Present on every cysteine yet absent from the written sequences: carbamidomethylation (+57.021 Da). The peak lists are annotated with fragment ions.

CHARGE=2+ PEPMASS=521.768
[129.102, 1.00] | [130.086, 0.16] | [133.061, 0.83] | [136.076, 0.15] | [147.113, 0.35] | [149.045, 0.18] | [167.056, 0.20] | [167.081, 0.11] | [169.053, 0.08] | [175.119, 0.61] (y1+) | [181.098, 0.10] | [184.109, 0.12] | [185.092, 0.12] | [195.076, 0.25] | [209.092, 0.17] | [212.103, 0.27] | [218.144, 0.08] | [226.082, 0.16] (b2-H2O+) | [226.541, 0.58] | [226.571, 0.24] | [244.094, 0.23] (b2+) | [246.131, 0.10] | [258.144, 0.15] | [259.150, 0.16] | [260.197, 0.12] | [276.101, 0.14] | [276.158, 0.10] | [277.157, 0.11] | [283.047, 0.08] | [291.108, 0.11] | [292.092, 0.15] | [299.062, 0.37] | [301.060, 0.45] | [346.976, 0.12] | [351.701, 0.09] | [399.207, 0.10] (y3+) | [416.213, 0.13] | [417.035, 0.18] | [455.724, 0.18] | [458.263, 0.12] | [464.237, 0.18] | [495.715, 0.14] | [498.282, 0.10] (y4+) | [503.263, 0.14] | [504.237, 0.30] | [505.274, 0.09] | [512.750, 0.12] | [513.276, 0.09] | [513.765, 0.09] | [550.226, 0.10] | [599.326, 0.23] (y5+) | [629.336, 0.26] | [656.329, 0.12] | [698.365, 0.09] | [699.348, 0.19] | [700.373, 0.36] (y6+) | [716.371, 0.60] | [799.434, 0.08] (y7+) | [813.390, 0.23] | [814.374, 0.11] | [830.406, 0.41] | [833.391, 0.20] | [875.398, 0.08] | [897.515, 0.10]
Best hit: ENVTTVSHR, 90%
Modified residues: none; Theoretical neutral mass: 1041.5203 Da; Intensity explained: 14%; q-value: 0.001; Taxon: Fervidobacterium pennivorans; Measured neutral mass: 1041.521 Da; Order not fixed by the main ion series: E1-N2, S7-H8

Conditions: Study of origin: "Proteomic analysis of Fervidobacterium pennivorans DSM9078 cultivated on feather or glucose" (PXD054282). The biological material was derived from Fervidobacterium pennivorans DSM 9078. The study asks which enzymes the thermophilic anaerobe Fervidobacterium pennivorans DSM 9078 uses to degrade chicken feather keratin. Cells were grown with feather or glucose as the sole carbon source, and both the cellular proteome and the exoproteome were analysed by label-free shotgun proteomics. Sample details: strain: DSM 9078; genome: CP003260. Peptides were produced with trypsin as the protease. The mass spectrometer used for acquisition was Orbitrap Exploris 480.